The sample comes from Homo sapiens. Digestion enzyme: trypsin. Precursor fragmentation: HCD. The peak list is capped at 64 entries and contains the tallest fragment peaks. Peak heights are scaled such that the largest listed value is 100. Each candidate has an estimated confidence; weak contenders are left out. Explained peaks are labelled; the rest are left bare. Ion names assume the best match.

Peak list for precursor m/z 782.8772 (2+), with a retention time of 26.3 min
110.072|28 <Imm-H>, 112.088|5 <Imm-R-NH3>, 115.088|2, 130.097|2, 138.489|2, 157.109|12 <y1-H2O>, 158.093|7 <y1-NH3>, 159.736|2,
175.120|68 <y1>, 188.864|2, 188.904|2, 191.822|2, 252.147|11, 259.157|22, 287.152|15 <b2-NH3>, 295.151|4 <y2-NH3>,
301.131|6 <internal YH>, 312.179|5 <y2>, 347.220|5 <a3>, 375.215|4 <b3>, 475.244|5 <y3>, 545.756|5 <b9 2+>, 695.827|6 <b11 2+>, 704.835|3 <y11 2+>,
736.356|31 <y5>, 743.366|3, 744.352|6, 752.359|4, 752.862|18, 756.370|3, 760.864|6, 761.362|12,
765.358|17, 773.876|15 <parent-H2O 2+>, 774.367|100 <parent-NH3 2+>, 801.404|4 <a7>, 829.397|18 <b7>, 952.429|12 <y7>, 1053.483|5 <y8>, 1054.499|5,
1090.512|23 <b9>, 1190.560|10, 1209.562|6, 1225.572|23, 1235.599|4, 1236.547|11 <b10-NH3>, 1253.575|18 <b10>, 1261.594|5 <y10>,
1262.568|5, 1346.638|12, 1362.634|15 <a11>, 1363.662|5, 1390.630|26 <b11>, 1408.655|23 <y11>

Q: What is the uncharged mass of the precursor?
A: 1563.740 Da, the result of (m/z minus 1.00728) times 2.

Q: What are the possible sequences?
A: RFAHTSEFNYHR, 99%